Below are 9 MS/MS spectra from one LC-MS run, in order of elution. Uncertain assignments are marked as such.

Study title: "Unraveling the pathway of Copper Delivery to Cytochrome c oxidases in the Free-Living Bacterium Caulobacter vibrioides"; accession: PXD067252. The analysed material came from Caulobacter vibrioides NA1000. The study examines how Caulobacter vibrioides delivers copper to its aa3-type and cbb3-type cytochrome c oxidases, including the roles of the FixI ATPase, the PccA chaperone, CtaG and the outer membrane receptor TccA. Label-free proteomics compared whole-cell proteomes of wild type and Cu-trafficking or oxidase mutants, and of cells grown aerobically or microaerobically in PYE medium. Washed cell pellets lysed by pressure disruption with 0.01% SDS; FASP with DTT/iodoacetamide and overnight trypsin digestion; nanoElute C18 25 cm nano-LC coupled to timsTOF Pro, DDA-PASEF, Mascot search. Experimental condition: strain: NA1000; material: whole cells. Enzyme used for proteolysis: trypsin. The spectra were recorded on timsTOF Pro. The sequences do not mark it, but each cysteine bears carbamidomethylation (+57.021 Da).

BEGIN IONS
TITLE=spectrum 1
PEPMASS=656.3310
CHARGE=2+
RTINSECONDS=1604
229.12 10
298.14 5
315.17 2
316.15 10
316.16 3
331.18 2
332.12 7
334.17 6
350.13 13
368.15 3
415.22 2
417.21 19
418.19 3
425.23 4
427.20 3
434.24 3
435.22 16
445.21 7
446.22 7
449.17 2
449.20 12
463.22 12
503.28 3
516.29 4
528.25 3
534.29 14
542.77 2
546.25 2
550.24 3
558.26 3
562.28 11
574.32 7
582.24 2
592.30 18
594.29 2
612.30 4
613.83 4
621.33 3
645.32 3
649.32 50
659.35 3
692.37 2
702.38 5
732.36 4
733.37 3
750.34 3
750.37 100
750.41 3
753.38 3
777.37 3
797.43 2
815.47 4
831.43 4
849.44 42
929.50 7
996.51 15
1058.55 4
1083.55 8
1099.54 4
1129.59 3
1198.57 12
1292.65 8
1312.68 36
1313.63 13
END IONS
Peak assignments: y4 (434.24); y6 +GT (592.30); y7 +G (649.32); y8 +T (750.37); y9 +V (849.44); y9^2 (425.23); y10 +F (996.51); y11 +S (1083.55); y12 +D (1198.57); b2 +ID (229.12); b3 +S (316.15); b4 +F (463.22); b5 +V (562.28); b8 +TGG (777.37); y3-NH3 (316.16); y4-NH3 (417.21); y8-H2O (732.36); y9-H2O (831.43); b3-H2O (298.14); b4-H2O (445.21); b6-H2O (645.32); a4 (435.22); a5 (534.29); int VTGG (315.17); int DSF-H2O (332.12); int SFV (334.17); int DSF (350.13); int DSFV (449.20)
Matches:
1. IDSFVTGGTTTGR | 99%
Molecular formula: C55H90N16O21; Calculated mass: 1310.6466 Da; Precursor mass error: +0.6 ppm; Bonds covered: 9 of 12

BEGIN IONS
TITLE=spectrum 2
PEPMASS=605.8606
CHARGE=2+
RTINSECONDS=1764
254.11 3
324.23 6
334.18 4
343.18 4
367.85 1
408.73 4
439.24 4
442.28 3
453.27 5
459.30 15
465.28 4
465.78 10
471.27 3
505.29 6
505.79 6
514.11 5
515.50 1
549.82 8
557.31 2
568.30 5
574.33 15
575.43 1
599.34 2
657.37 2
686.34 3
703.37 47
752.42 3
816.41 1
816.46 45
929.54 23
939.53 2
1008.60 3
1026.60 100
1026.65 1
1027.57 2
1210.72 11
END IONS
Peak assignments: y4 (459.30); y5 +D (574.33); y6 +E (703.37); y7 +L (816.46); y7^2 (408.73); y8 +L (929.54); y8^2 (465.28); y9 +P (1026.60); b7 (752.42); y4-NH3 (442.28); y5-NH3 (557.31); y6-NH3 (686.34); y6-H2O^2 (343.18); y9-H2O (1008.60); y9-NH3^2 (505.29); precursor (1210.72); int PLL (324.23); int PLLE (453.27); int PLLED (568.30); y9-NH3^2 13C (505.79)
Matches:
1. LAPLLEDGKVR | 99%
Molecular formula: C54H95N15O16; Calculated mass: 1209.7081 Da; Precursor mass error: -1.2 ppm; Bonds covered: 6 of 10

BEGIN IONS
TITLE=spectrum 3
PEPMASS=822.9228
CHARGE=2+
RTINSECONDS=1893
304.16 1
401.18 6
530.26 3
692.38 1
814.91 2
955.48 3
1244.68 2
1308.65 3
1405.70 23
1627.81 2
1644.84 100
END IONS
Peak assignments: y11 (1244.68); b3 +RED (401.18); precursor (1644.84)
Matches:
1. REDPKEDLMTAIAR | 60%

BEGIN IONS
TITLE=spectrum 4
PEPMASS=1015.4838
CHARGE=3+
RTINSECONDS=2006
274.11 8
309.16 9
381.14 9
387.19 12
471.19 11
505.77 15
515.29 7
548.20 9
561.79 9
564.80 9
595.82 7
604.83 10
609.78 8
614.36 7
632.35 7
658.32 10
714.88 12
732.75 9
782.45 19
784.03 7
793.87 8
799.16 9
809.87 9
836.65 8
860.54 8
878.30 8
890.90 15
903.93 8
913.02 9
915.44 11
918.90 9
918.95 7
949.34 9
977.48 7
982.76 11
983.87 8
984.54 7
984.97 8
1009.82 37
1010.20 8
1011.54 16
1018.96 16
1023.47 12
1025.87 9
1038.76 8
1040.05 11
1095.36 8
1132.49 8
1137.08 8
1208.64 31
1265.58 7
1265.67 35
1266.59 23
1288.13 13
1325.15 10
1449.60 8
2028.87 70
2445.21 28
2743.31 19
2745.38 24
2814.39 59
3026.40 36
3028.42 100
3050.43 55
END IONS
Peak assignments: y3 +PDR (387.19); y4 +K (515.29); y5 +V (614.36); y7 +PA (782.45); y9^2 +PM (505.77); y11 +PT (1208.64); y11^2 (604.83); y12 +G (1265.67); y13^2 +Y (714.88); y24^2 (1288.13); y26 +PA (2743.31); y27 +A (2814.39); b18^2 (918.90); b25^2 (1265.58); y11-H2O^2 (595.82); b4-H2O (381.14); precursor-NH3^3 (1009.82)
Matches:
1. DDAPAMTAGHHIGDNIYGPTPMPAVKPDR | 90%
Molecular formula: C131H202N38O42S2; Calculated mass: 3043.4280 Da; Precursor mass error: +0.5 ppm; Bonds covered: 11 of 28

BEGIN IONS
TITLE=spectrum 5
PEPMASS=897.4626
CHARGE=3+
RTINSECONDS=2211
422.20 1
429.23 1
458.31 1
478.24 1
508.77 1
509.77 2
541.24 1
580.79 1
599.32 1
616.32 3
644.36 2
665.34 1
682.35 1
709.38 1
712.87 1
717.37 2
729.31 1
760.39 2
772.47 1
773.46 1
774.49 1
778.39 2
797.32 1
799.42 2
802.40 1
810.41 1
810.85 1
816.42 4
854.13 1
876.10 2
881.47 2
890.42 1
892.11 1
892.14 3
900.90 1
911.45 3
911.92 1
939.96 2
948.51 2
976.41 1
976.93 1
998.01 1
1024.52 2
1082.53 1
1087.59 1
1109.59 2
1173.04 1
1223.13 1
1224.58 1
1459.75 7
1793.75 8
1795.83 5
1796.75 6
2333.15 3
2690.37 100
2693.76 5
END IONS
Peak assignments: y4 (458.31); y6 +DA (644.36); y7 +K (772.47); y9^2 +ED (508.77); y10 +A (1087.59); y13 +PQF (1459.75); y20^2 (1109.59); y21 +D (2333.15); b10^2 (580.79); b11^2 +A (616.32); b14^2 +PQF (802.40); b22^2 (1223.13); b7-H2O (778.39); precursor (2690.37)
Matches:
1. MLIDSHVNLHAPQFAEDKDAVIAR | 90%
Molecular formula: C118H188N34O36S; Calculated mass: 2689.3646 Da; Precursor mass error: +0.5 ppm; Bonds covered: 10 of 23

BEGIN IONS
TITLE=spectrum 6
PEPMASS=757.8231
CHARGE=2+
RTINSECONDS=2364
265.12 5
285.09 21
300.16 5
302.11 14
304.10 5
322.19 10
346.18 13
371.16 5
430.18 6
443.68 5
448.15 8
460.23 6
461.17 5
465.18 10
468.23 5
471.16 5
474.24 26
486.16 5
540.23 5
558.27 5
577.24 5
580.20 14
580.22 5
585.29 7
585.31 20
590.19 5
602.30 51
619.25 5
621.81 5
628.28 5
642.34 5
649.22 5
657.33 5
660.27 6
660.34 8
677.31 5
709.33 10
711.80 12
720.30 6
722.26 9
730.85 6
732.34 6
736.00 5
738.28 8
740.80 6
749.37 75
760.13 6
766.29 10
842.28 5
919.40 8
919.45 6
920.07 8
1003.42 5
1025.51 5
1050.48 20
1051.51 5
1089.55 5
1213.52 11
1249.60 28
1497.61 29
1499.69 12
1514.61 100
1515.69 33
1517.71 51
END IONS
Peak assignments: y3 +NGR (346.18); y4 +Q (474.24); y5 +Q (602.30); y6 +F (749.37); y7^2 +W (468.23); y8 +D (1050.48); y9 +Y (1213.52); b2 +WD (302.11); b3 +Y (465.18); b4 +D (580.20); b5 +W (766.29); y5-NH3 (585.29); y6-NH3 (732.34); int DWFQ (577.24)
Matches:
1. WDYDWFQQNGR | 99%
Molecular formula: C70H87N19O20; Calculated mass: 1513.6375 Da; Precursor mass error: -3.8 ppm; Bonds covered: 7 of 10

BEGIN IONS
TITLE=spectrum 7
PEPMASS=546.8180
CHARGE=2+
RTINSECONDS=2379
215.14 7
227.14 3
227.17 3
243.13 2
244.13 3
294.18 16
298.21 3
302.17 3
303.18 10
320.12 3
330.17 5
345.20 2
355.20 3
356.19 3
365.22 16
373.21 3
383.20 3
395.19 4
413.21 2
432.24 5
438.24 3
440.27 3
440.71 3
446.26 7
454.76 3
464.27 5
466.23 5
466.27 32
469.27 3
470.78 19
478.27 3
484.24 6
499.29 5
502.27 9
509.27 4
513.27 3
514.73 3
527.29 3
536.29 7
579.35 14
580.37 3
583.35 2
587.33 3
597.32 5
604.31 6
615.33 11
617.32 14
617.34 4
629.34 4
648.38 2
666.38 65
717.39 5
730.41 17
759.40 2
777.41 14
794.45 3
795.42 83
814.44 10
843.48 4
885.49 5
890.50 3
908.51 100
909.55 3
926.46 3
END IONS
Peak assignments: y2 +FK (294.18); y3 +A (365.22); y4 +T (466.27); y5 +L (579.35); y6 +S (666.38); y7 +E (795.42); y8 +L (908.51); y8^2 (454.76); b3 +AIL (298.21); y7-H2O (777.41); y8-H2O (890.50); int LT (215.14); int LE (243.13); int SLT (302.17); int SLTA (373.21)
Matches:
1. AILESLTAFK | 99%
Molecular formula: C51H85N11O15; Calculated mass: 1091.6227 Da; Precursor mass error: -1.1 ppm; Bonds covered: 7 of 9

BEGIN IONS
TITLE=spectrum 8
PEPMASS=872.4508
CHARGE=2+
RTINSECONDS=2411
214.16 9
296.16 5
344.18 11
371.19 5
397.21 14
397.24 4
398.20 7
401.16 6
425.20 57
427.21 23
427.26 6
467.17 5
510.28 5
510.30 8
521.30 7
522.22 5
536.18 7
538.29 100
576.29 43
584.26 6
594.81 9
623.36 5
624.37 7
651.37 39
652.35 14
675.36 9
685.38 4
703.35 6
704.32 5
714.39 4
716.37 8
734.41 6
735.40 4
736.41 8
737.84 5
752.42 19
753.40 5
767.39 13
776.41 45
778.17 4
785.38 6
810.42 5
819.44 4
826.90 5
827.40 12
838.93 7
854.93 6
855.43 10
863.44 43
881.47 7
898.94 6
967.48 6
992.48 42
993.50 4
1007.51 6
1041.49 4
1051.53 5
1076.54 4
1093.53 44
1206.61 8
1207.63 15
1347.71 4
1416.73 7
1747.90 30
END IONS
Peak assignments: y5 (576.29); y6 +V (675.36); y7 +T (776.41); y8 +S (863.44); y9 +E (992.48); y10 +T (1093.53); y11 +I (1206.61); b3 +[Gln->pyro-Glu]-QIA (296.16); b4 +E (425.20); b5 +L (538.29); b6 +I (651.37); b7 +T (752.42); y11-H2O^2 (594.81); y13-NH3^2 (716.37); b7-H2O (734.41); b10-H2O (1051.53); a4 (397.21); int ITE (344.18); int IAEL (427.26)
Matches:
1. [Gln->pyro-Glu]-QIAELITESTVCGLAR | 99%
Molecular formula: C74H126N20O26S; Calculated mass: 1742.8873 Da; Precursor mass error: -0.1 ppm; Bonds covered: 9 of 15

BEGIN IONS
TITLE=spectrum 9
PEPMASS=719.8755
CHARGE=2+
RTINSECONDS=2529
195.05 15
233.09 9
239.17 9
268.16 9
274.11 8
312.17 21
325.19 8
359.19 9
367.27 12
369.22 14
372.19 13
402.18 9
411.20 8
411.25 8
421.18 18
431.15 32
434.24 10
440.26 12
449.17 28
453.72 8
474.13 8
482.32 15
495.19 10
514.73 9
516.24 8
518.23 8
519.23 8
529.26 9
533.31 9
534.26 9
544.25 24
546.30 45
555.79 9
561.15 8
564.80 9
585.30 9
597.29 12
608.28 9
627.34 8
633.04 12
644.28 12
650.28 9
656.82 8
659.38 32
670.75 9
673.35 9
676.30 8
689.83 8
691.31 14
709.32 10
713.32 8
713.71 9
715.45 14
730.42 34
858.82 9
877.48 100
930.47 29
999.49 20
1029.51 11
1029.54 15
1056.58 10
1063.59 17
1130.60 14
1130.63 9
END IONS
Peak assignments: y6 (546.30); y7 +L (659.38); y8 +A (730.42); y9 +F (877.48); b2 +MT (233.09); b4 +DT (449.17); b6 +IF (709.32); b4-H2O (431.15); b5-H2O (544.25); b6-H2O (691.31); a4 (421.18)
Matches:
1. MTDTIFALATAAGR | 90%
Molecular formula: C62H103N17O20S; Calculated mass: 1437.7286 Da; Precursor mass error: +5.5 ppm; Bonds covered: 6 of 13